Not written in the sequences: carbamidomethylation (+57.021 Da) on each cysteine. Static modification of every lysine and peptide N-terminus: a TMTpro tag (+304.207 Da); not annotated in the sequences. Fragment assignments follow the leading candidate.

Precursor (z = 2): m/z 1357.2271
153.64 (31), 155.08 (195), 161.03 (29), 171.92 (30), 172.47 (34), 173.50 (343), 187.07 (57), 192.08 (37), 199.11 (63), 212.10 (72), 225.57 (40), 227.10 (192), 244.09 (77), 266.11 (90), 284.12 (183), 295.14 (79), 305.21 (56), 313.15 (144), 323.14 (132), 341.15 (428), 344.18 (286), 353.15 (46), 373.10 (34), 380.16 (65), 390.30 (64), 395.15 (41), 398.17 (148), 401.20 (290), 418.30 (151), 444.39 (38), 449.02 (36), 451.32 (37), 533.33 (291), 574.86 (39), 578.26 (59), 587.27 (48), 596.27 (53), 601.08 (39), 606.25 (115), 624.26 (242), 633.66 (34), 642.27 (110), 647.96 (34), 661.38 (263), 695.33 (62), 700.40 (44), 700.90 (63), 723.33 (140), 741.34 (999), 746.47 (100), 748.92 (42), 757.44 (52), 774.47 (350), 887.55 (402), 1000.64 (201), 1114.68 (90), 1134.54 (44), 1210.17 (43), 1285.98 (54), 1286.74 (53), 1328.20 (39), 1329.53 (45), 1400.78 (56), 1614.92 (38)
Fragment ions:
155.08 → internal-PG
187.07 → internal-GE
199.11 → internal-PE-CO
212.10 → internal-PGG
227.10 → internal-PE
244.09 → internal-DQ
266.11 → internal-EGP-H2O
284.12 → internal-EGP
305.21 → whole tag
341.15 → internal-PGGE
344.18 → y3+
390.30 → a1+
398.17 → internal-PGGEG
401.20 → y4+
418.30 → b1+
533.33 → b2+
587.27 → y6+
661.38 → b3+
723.33 → y8-H2O+
741.34 → y8+
746.47 → a4+
757.44 → b4-NH3+
774.47 → b4+
887.55 → b5+
1000.64 → b6+
1114.68 → b7+
Call: LDQILLNGNNITM[Oxidation]LVPGGEGPEV, very high, 99%
Theoretical neutral mass: 2712.4329 Da
Precursor mass error: +2.5 ppm
Backbone bonds with an ion: 11 of 22
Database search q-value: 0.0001
Precursor neutral mass: 2712.440 Da

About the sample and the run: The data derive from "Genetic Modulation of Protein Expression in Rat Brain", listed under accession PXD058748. Source species: Rattus norvegicus. Recorded for this sample: material: whole brain. Proteins were subjected to digestion with trypsin. Instrument: Orbitrap Fusion; fragmentation: HCD.